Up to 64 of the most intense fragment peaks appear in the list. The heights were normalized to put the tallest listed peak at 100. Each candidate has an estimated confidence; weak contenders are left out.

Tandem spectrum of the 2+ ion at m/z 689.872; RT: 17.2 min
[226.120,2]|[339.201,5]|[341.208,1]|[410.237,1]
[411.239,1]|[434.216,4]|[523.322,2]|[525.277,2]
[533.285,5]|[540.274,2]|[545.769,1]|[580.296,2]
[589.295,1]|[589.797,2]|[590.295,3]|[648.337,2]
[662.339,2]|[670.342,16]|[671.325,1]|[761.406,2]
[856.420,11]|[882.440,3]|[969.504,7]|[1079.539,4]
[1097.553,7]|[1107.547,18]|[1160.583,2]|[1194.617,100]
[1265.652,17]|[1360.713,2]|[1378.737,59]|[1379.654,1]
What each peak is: 434.216 = y4 | 533.285 = y5 | 670.342 = y6 | 856.420 = y7 | 969.504 = y8 | 1097.553 = y9 | 1194.617 = y10 | 1265.652 = y11 | 410.237 = b4 | 523.322 = b5 | 589.295 = y10-NH3++ | 1378.737 = parent | 226.120 = int. PQ | 339.201 = int. PQL | 525.277 = int. PQLW | 662.339 = int. PQLWH | 761.406 = int. PQLWHV
Rank 1: IAPQLWHVGMAR, probability 99%
Theoretical neutral mass: 1377.7340 Da
Cleavages seen: 8 of 11
Protein: NADH:flavin oxidoreductase/NADH oxidase (Amuc_1951, B2UNP8)
Position in protein: 97-108
Taxon: Akkermansia muciniphila
Stretches of unproven order: G9-R12

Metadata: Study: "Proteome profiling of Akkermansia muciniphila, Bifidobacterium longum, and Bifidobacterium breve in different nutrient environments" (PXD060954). The analysed material came from Akkermansia muciniphila ATCC BAA-835. Sample details: strain: ATCC BAA-835; treatment: monoculture; medium: BHI base medium; material: cell pellet; time: 24 h. Protein cleavage by trypsin. Recorded on timsTOF Pro.